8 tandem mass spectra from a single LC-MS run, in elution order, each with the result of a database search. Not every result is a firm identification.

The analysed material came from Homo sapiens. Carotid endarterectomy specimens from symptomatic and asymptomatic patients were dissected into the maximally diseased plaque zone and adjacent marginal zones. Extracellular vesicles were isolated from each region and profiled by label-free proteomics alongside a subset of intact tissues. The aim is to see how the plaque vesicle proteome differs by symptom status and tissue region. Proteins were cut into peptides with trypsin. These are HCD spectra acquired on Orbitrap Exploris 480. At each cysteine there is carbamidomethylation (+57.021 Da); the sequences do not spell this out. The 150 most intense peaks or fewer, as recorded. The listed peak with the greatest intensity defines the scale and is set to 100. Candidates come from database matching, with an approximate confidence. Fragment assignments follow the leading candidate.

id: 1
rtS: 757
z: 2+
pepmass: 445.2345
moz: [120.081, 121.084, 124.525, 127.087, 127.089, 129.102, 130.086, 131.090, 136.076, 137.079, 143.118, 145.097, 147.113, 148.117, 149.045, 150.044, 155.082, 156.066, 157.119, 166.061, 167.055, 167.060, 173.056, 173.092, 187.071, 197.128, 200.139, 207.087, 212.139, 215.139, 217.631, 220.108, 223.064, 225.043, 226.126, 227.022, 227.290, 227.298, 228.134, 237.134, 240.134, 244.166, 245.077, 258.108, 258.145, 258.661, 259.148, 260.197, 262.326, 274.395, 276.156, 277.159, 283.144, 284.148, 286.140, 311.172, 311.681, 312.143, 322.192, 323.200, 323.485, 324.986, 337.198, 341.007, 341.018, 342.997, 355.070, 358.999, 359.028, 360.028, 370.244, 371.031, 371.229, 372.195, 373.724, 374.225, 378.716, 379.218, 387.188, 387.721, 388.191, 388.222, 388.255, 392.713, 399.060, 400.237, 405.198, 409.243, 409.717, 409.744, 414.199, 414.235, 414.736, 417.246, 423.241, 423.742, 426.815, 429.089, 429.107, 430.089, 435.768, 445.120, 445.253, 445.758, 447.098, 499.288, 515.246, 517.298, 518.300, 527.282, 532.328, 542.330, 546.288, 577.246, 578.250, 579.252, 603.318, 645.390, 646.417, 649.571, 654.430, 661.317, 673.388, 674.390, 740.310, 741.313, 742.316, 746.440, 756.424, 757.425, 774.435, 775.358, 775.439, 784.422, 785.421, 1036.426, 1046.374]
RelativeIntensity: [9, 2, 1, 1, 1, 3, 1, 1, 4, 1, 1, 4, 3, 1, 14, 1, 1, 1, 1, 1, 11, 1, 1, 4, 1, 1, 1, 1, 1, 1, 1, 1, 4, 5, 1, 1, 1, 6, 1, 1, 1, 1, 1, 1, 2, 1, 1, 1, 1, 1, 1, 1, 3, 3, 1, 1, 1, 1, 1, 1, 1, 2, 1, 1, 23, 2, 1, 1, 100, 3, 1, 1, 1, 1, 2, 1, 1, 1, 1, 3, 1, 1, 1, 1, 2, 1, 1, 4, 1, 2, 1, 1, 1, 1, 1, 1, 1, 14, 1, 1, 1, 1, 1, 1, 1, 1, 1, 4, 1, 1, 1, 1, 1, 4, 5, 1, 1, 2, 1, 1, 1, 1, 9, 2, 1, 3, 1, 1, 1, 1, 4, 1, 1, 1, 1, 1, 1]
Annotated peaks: 147.113 y1, 260.197 y2, 388.255 y3, 517.298 y4, 645.390 y5, 323.200 y5^2, 774.435 y6, 387.721 y6^2, 245.077 b2, 129.102 y1-H2O, 130.086 y1-NH3, 370.244 y3-H2O, 371.229 y3-NH3, 499.288 y4-H2O, 756.424 y6-H2O, 378.716 y6-H2O^2, 131.090 y1-NH3 M+1, 148.117 y1 M+1, 388.222 y6^2 M+1, 518.300 y4 M+1, 775.439 y6 M+1
Peptide candidates:
* DEKEQIK | 0.45
* DEKEQLK | 0.45

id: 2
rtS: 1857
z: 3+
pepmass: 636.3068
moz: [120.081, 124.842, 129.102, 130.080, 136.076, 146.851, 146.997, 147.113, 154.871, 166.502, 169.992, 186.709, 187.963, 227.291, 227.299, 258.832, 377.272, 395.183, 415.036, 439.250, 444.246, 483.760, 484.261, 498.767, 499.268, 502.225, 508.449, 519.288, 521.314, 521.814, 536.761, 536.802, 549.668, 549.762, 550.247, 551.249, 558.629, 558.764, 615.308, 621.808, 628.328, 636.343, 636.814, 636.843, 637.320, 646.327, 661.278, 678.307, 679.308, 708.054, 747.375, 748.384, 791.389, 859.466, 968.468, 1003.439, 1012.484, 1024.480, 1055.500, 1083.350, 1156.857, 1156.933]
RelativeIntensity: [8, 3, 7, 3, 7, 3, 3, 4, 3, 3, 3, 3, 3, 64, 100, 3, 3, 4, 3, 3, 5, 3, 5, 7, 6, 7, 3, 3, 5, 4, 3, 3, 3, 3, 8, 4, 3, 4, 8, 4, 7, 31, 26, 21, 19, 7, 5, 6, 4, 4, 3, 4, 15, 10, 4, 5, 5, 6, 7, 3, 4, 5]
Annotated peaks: 147.113 y1, 550.247 y6, 678.307 y7, 791.389 y8, 444.246 b4, 1003.439 b9, 502.225 b9^2, 558.764 b10^2, 615.308 b11^2, 129.102 y1-H2O, 661.278 y7-NH3, 549.762 b10-H2O^2, 551.249 y6 M+1, 679.308 y7 M+1
Peptide candidates:
* SDKLPEEM[+15.9949]GLLQGSSGDK | 0.90

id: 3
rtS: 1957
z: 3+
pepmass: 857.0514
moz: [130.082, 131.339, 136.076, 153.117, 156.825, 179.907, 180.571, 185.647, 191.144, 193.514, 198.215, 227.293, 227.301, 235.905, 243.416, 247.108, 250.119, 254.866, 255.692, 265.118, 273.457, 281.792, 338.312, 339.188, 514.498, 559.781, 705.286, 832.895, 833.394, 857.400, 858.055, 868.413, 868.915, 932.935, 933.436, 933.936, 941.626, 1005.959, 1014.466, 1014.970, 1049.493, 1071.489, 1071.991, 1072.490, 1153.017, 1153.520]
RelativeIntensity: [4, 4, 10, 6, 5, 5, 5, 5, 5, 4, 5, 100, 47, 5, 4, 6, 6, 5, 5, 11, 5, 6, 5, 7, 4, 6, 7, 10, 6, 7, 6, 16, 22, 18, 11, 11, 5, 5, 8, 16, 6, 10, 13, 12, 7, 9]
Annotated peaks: 339.188 y6^2, 559.781 y11^2, 832.895 y17^2, 868.413 y18^2, 932.935 y19^2, 1014.466 y20^2, 1071.489 y21^2, 1153.017 y22^2, 265.118 b2, 705.286 b5, 1005.959 y20-NH3^2, 247.108 b2-H2O, 136.076 immonium Y, 833.394 y17^2 M+1, 868.915 y18^2 M+1, 933.436 y19^2 M+1, 933.936 y19^2 M+2, 1014.970 y20^2 M+1, 1071.991 y21^2 M+1, 1072.490 y21^2 M+2, 1153.520 y22^2 M+1
Peptide candidates:
* YTYNYEAESSSGVPGTADSRSATR | 0.90

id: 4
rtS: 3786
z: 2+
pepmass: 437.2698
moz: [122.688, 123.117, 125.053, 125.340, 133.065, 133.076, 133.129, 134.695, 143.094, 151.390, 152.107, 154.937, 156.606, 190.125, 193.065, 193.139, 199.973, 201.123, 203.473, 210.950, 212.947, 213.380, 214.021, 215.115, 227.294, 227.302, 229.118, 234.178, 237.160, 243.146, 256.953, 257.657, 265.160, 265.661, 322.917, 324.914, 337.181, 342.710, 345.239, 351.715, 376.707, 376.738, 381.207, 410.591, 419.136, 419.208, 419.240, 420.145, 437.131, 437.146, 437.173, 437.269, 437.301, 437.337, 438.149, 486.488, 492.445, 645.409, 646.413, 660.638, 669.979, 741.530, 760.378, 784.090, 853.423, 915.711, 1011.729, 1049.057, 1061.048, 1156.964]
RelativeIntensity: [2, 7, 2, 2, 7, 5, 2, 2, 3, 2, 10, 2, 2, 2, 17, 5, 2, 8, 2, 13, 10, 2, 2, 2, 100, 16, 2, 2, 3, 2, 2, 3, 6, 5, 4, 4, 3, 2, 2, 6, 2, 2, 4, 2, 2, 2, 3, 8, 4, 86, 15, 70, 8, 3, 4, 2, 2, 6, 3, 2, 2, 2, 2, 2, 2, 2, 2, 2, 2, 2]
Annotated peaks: none
Peptide candidates: unassigned

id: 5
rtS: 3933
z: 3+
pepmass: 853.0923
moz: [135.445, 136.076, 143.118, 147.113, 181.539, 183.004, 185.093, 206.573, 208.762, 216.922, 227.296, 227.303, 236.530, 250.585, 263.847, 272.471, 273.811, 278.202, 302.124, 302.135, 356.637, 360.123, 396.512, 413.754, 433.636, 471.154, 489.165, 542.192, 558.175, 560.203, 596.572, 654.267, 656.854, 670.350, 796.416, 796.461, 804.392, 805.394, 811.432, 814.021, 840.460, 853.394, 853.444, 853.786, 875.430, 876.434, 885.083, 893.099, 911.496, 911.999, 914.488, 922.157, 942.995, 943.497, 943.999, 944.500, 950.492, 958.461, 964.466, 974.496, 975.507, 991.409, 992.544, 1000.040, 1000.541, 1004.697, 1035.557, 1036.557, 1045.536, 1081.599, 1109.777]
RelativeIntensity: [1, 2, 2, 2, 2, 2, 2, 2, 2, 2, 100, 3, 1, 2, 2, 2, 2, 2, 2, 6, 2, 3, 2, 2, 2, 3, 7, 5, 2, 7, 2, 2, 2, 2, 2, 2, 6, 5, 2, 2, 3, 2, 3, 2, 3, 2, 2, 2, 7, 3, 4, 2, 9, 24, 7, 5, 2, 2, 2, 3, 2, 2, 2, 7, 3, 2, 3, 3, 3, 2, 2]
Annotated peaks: 147.113 y1, 804.392 y7, 875.430 y8, 974.496 y9, 1045.536 y10, 914.488 y17^2, 942.995 y18^2, 360.123 b3, 489.165 b4, 560.203 b5, 811.432 y8-CH4SO, 471.154 b4-H2O, 542.192 b5-H2O, 805.394 y7 M+1, 876.434 y8 M+1, 975.507 y9 M+1
Peptide candidates:
* [-17.0265]-QM[+15.9949]TEAIGPSTIRDLAVAGPEM[+15.9949]QVK | 0.90

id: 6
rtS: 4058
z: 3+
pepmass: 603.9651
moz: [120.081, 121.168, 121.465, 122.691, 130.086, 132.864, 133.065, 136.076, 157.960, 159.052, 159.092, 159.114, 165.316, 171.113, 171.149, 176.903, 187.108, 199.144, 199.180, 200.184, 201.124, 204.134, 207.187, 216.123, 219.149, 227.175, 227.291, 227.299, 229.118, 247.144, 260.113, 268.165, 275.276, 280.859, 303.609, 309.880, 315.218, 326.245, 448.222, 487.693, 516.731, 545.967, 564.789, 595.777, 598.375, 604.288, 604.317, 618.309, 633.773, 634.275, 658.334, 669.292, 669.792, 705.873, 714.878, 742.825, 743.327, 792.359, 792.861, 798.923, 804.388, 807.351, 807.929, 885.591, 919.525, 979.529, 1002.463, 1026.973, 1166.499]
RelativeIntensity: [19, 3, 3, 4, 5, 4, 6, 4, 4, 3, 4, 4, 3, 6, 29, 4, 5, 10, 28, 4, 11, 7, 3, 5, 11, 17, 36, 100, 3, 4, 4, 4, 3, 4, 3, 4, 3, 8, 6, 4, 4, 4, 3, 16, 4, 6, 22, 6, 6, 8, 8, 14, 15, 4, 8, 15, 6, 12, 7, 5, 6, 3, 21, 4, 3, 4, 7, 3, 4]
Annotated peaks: 204.134 y2, 633.773 y12^2, 669.292 y13^2, 742.825 y14^2, 792.359 y15^2, 227.175 b2, 326.245 b3, 130.086 y1-NH3, 187.108 y2-NH3, 516.731 y10-H2O^2, 199.180 a2, 120.081 immonium F, 200.184 a2 M+1, 634.275 y12^2 M+1, 669.792 y13^2 M+1, 743.327 y14^2 M+1, 792.861 y15^2 M+1
Peptide candidates:
* LLVFATDDGFHFAGDGK | 0.90

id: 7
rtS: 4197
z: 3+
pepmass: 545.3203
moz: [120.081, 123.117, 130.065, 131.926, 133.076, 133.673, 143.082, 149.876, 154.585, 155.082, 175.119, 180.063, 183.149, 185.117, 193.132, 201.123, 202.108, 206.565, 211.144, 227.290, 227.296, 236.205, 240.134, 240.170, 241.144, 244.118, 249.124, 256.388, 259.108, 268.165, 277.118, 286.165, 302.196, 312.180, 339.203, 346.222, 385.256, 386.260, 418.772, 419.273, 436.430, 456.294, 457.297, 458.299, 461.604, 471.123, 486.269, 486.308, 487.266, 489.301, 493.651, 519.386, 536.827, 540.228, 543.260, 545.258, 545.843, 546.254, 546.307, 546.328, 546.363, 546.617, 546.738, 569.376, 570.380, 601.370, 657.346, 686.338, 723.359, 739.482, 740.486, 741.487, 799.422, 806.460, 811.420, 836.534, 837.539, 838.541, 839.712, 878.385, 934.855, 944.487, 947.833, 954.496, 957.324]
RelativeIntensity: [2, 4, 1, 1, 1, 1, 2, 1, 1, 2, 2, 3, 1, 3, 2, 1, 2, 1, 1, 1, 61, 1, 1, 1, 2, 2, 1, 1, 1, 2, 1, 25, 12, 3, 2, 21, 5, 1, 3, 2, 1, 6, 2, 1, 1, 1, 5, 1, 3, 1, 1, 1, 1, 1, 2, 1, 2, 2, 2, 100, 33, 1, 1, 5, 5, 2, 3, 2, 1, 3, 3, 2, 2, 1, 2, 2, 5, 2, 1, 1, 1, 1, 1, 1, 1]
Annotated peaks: 175.119 y1, 385.256 y3, 193.132 y3^2, 456.294 y4, 569.376 y5, 739.482 y7, 836.534 y8, 418.772 y8^2, 143.082 b2, 240.134 b3, 386.260 y3 M+1, 419.273 y8^2 M+1, 457.297 y4 M+1
Peptide candidates:
* AAPLQGM[+15.9949]LPGLLAPLR | 0.90

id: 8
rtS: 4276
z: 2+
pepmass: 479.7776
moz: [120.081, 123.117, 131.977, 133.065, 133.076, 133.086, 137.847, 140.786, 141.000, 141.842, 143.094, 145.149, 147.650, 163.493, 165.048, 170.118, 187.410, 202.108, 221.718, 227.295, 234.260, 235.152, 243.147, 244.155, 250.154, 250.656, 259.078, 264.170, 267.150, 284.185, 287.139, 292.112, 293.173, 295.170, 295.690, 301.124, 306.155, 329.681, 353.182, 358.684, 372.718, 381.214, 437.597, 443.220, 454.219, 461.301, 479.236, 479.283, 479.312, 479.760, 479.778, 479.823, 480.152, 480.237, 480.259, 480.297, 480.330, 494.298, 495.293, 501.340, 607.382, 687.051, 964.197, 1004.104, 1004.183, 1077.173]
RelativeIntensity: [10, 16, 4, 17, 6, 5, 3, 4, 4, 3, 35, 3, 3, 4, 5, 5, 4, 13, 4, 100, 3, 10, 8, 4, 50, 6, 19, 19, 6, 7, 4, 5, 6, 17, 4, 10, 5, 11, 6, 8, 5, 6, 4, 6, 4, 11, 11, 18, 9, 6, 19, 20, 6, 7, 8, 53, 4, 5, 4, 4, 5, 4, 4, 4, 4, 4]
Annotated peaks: none
Peptide candidates: not identified